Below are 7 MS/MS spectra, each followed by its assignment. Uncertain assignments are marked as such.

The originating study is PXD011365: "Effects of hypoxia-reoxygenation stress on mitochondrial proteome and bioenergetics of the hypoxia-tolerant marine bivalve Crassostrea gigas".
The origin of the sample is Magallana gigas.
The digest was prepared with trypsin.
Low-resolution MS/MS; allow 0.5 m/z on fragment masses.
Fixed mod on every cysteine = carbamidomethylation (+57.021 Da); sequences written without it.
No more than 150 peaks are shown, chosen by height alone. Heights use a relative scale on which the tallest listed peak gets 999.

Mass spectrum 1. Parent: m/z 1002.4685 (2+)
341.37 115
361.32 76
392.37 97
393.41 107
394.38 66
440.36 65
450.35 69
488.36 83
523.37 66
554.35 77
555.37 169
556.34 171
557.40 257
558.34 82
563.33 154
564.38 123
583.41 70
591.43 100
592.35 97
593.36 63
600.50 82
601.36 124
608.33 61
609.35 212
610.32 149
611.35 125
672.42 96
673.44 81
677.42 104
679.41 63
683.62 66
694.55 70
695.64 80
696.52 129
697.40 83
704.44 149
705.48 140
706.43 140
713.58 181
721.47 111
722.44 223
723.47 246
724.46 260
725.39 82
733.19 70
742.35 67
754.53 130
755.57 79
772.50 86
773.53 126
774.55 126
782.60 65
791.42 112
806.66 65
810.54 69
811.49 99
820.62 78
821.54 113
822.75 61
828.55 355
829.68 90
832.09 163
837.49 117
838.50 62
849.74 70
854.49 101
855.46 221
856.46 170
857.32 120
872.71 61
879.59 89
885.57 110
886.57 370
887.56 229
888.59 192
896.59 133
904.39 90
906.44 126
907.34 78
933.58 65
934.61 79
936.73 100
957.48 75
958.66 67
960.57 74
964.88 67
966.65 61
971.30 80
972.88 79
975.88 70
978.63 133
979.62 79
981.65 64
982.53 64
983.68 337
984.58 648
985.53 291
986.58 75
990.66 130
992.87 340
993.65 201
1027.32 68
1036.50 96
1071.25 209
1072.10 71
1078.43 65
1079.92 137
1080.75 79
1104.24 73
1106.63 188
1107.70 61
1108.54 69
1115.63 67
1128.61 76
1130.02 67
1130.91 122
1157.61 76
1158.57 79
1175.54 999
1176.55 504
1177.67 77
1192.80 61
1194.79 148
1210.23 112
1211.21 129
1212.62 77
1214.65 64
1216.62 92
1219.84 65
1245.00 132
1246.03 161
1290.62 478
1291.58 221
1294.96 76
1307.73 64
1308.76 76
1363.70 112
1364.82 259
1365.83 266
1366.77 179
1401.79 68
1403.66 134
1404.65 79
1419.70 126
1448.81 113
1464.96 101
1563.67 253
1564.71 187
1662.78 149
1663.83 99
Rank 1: NLIVCLDPATDNNSDWR isolated at M+1 (confidence 99%)
PTMs: only the fixed ones
Backbone bonds with an ion: 11 of 16
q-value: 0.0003
Fragment assignments: y2 (361.32), y4 (563.33), y5 (677.42), y6 (791.42), y7 (906.44), y9 (1078.43), y10 (1175.54), y11 (1290.62), y12 (1403.66), y13 (1563.67), y14 (1662.78), y14++ (832.09), b3 (341.37), b4 (440.36), b5 (600.50), b6 (713.58), b7 (828.55), b11 (1212.62), y10-H2O (1157.61), y10-NH3 (1158.57), b5-NH3 (583.41), b6-NH3 (696.52), b7-H2O (810.54), b7-NH3 (811.49), b9-H2O (978.63), b12-H2O (1308.76), precursor-H2O++ (992.87), b7 13C (829.68), y7 13C (907.34), y10 13C (1176.55), y11 13C (1291.58), y12 13C (1404.65), y13 13C (1564.71), y14 13C (1663.83)

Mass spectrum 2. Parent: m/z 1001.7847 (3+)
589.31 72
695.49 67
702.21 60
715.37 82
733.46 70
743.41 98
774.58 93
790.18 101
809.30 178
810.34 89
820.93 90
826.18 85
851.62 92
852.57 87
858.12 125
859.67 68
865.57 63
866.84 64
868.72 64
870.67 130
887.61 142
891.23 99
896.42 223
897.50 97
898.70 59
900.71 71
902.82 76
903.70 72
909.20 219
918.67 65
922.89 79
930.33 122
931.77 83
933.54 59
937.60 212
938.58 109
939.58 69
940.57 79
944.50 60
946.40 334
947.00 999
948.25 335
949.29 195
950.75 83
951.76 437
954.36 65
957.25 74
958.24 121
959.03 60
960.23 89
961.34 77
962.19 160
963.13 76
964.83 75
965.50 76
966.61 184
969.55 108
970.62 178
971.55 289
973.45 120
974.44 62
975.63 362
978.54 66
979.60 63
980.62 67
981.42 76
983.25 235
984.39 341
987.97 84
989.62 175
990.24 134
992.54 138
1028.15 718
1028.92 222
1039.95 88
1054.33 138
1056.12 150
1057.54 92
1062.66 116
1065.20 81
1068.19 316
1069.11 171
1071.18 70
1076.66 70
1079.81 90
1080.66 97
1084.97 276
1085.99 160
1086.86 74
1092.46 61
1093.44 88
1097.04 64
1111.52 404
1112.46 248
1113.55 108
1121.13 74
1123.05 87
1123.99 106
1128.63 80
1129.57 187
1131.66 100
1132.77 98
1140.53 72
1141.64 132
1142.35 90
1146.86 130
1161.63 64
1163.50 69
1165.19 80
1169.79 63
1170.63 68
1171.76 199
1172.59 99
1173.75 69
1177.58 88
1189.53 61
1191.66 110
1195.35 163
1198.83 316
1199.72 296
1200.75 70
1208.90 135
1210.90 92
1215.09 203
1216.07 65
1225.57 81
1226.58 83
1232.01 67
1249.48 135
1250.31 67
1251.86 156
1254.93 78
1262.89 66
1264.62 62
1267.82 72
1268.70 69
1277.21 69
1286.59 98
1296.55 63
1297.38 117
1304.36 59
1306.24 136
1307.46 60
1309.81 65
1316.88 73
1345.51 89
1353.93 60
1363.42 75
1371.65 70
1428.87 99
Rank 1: SELFQDDIYPDTASDQPAISGEDWFR isolated at M+1 (confidence 80%) or SELFQDDIYPDTASDQ[Deamidated]PAISGEDWFR (confidence 5%)
Either deamidation, or the instrument picked a heavier isotope.
Fragment assignments, taking the likeliest candidate: y6 (809.30), y7 (896.42), y9 (1080.66), y10 (1177.58), y14++ (790.18), y17++ (946.40), y18++ (1028.15), y20++ (1142.35), b8 (948.25), b9 (1111.52), b17++ (962.19), y6 13C (810.34), y7 13C (897.50), b8 13C (949.29), b9 13C (1112.46)

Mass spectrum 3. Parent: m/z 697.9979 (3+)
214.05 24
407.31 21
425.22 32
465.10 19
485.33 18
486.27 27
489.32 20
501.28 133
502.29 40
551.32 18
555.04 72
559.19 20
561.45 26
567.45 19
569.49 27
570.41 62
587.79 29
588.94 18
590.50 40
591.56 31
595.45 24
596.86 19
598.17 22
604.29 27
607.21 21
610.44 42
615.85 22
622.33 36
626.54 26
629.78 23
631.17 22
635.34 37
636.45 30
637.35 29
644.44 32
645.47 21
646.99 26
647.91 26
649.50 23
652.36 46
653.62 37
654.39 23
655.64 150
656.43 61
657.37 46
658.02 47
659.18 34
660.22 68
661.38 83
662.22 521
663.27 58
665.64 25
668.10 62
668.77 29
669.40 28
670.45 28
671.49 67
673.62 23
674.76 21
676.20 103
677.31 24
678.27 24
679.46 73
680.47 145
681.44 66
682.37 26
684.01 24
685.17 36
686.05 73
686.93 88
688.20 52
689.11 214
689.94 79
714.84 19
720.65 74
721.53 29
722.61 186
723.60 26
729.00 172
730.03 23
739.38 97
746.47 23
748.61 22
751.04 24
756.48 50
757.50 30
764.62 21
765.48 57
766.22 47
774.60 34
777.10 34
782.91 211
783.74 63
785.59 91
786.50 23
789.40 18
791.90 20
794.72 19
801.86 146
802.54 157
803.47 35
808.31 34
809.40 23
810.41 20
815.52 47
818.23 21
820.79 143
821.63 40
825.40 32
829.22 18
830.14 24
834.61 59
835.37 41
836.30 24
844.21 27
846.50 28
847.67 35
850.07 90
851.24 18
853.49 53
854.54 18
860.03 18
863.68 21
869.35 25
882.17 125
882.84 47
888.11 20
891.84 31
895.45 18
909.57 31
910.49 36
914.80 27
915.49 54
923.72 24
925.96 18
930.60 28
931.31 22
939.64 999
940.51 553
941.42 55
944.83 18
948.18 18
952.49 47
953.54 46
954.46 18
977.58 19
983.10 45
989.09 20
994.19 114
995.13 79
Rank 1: NVDCYEMARPVPENLQR isolated at M+1 (confidence 98%)
PTMs: only the fixed ones
Backbone bonds with an ion: 6 of 16
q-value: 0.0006
Fragment assignments: y6 (756.48), y8 (952.49), y11++ (655.64), y13++ (801.86), y14++ (882.17), y15++ (939.64), b2 (214.05), y6-NH3 (739.38), y6 13C (757.50)

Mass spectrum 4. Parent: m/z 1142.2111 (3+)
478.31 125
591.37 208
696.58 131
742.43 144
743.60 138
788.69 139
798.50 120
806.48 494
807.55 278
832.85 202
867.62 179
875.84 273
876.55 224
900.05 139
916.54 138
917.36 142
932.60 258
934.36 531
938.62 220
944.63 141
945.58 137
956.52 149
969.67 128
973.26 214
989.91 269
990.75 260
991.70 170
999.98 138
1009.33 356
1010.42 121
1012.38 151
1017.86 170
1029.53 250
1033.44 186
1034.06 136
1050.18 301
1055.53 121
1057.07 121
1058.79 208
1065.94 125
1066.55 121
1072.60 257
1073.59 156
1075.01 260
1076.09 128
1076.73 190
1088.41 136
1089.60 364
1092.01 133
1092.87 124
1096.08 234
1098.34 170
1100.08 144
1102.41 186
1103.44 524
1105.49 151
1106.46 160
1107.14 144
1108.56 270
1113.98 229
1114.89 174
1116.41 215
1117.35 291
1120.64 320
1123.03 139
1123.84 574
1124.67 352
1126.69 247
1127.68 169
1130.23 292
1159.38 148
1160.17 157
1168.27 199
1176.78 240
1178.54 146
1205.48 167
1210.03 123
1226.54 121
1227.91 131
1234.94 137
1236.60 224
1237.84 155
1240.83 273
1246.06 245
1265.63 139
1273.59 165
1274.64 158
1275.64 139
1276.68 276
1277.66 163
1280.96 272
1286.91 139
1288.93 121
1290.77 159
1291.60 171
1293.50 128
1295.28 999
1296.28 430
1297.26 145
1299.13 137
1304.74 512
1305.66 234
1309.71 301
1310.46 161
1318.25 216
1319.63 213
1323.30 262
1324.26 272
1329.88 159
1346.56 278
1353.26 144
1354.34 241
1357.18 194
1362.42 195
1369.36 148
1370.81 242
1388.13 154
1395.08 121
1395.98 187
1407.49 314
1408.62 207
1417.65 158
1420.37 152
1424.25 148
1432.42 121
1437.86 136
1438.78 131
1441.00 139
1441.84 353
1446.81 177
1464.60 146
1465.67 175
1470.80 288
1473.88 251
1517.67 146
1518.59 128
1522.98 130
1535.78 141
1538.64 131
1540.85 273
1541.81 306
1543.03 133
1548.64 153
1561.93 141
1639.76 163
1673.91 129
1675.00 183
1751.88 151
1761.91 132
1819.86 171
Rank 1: ISTLQSSVQQSN[Deamidated]TADLSQQMQDVQSQLDSEK (confidence 50%) or ISTLQSSVQQ[Deamidated]SNTADLSQQMQDVQSQLDSEK (confidence 10%) or ISTLQSSVQ[Deamidated]QSNTADLSQQMQDVQSQLDSEK (confidence 10%) or ISTLQ[Deamidated]SSVQQSNTADLSQQMQDVQSQLDSEK (confidence 5%)
Fragment assignments, taking the likeliest candidate: y4 (478.31), y5 (591.37), y7 (806.48), y8 (934.36), y9 (1033.44), y11 (1276.68), y12 (1407.49), y13 (1535.78), y15++ (875.84), y16++ (932.60), y17++ (989.91), y23++ (1304.74), y26++ (1441.84), b9 (944.63), b10 (1072.60), b14 (1446.81), b17 (1761.91), b19++ (1009.33), b20++ (1075.01), b23++ (1246.06), b26++ (1417.65), b30++ (1639.76), y7 13C (807.55), b10 13C (1073.59), y11 13C (1277.66), y12 13C (1408.62)

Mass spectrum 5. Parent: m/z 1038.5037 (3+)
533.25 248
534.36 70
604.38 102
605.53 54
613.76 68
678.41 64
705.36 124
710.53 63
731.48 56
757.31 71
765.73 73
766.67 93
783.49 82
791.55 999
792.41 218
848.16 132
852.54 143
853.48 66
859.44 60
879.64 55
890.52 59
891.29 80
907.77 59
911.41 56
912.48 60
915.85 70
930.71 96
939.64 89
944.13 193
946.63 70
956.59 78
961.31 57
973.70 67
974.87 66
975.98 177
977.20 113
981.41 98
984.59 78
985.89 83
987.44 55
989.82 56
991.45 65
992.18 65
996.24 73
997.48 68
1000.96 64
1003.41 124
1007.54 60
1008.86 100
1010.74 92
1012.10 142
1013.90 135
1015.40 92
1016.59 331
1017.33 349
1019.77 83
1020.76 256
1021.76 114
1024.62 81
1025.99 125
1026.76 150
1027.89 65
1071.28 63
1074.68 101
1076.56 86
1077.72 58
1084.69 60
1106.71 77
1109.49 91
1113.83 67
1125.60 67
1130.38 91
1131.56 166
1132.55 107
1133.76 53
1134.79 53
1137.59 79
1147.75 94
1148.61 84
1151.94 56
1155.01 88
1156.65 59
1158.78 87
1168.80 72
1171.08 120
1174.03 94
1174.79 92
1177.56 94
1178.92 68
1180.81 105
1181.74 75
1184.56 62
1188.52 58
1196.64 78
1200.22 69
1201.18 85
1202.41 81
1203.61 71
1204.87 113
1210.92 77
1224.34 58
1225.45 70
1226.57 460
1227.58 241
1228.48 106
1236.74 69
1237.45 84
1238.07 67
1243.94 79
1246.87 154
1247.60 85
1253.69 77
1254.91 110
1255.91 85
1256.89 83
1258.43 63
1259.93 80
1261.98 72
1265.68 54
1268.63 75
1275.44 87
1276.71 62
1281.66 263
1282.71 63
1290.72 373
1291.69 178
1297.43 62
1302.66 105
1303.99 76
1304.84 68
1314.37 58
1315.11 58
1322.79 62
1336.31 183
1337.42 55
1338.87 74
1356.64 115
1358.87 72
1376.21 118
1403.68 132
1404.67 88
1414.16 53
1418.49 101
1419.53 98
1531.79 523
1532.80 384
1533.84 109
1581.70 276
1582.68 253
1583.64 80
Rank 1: KFPSPFELDEDLLPEEPNYFTAPFNR isolated at M+1 (confidence 70%) or KFPSPFELDEDLLPEEPN[Deamidated]YFTAPFNR (confidence 20%)
Either deamidation, or the instrument picked a heavier isotope.
Fragment assignments, taking the likeliest candidate: y4 (533.25), y5 (604.38), y6 (705.36), y7 (852.54), y8 (1015.40), y10 (1226.57), y13 (1581.70), y13++ (791.55), y14++ (848.16), y17++ (1026.76), b8 (946.63), b13 (1531.79), b16++ (944.13), b22++ (1290.72), b24-H2O++ (1403.68), b20++ or y20++ (1204.87), y4 13C (534.36), y5 13C (605.53), y7 13C (853.48), y10 13C (1227.58), b13 13C (1532.80), y13 13C (1582.68)

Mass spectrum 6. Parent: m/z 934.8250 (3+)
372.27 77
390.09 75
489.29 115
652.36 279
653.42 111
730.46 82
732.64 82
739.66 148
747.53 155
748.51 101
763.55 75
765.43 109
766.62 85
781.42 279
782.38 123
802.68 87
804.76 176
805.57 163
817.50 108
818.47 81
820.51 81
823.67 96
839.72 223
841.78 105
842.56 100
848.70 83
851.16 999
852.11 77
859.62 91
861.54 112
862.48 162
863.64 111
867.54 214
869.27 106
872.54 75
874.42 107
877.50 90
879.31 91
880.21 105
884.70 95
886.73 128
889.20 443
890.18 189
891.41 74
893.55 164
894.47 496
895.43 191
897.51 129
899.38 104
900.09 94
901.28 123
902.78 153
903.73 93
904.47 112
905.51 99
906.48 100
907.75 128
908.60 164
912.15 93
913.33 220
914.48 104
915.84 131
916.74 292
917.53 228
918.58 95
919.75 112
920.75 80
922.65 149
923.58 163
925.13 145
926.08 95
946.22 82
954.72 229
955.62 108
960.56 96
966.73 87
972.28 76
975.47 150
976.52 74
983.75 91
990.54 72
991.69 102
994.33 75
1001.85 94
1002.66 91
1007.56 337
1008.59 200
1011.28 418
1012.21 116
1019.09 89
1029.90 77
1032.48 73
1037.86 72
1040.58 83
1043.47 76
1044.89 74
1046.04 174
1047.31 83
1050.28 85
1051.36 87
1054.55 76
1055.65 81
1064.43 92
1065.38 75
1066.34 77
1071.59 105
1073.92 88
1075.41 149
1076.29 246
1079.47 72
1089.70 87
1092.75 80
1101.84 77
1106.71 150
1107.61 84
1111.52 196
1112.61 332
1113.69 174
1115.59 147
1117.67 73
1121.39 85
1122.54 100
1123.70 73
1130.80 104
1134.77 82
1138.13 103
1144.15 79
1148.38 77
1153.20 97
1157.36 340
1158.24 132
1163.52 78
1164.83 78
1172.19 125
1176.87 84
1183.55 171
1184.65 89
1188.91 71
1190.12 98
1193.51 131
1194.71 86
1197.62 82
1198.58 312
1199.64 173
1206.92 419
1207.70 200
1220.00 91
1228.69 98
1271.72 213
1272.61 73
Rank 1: FLYDLLQM[Oxidation]ASPSLLSVLIEYVENK isolated at M+1 (confidence 80%) or FLYDLLQM[Oxidation]ASPSLLSVLIEYVEN[Deamidated]K (confidence 20%)
Either deamidation, or the instrument picked a heavier isotope.
Fragment assignments, taking the likeliest candidate: y3 (390.09), y4 (489.29), y6 (781.42), y7 (894.47), y8 (1007.56), y9 (1106.71), y14++ (802.68), y18++ (1019.09), b6 (765.43), b7 (893.55), b8 (1040.58), b9 (1111.52), b10 (1198.58), b15++ (848.70), b17++ (954.72), b18++ (1011.28), b20++ (1157.36), b21++ (1206.92), y3-H2O (372.27), y8-NH3 (990.54), y16-H2O++ (872.54), b16-H2O++ (889.20), y5 or b5 (652.36), y6 13C (782.38), y7 13C (895.43), y8 13C (1008.59), y9 13C (1107.61), b10 13C (1199.64)

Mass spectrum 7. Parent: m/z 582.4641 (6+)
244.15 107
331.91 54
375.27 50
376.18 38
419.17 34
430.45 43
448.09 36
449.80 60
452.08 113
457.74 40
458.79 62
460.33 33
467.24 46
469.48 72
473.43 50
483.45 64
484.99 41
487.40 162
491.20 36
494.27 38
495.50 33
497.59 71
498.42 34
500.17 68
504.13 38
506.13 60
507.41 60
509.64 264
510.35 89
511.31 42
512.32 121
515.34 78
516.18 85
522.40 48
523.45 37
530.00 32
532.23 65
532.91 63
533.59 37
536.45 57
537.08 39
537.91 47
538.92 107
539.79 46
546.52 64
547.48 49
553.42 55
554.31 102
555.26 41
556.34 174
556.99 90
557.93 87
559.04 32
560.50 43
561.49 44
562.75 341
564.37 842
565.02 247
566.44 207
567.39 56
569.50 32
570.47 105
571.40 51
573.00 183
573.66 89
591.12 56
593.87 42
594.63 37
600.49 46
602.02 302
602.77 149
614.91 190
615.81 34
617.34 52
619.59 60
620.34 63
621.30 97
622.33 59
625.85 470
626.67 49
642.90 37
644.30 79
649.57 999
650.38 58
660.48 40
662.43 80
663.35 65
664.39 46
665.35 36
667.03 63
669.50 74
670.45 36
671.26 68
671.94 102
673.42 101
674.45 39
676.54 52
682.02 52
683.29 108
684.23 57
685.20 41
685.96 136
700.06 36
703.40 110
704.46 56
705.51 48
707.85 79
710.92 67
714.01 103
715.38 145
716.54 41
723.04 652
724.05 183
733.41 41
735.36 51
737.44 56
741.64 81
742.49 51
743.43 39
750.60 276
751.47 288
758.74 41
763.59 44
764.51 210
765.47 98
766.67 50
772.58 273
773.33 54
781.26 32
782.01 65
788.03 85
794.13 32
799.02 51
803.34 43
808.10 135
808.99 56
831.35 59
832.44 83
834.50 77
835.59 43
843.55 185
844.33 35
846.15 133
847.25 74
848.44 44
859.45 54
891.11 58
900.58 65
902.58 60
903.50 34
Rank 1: FDHVYPGTANKDVVAALYGELGKPGFSELHEK isolated at M+1 (confidence 98%)
PTMs: none
Backbone bonds with an ion: 9 of 31
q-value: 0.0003
Fragment assignments: y11++ (614.91), y14++ (764.51), y15++ (846.15), y16+++ (602.02), y17+++ (625.85), y18+++ (649.57), b5 (662.43), b12++ (673.42), b13++ (723.04), b14++ (772.58), b15++ (808.10), b16++ (843.55), b16+++ (562.75)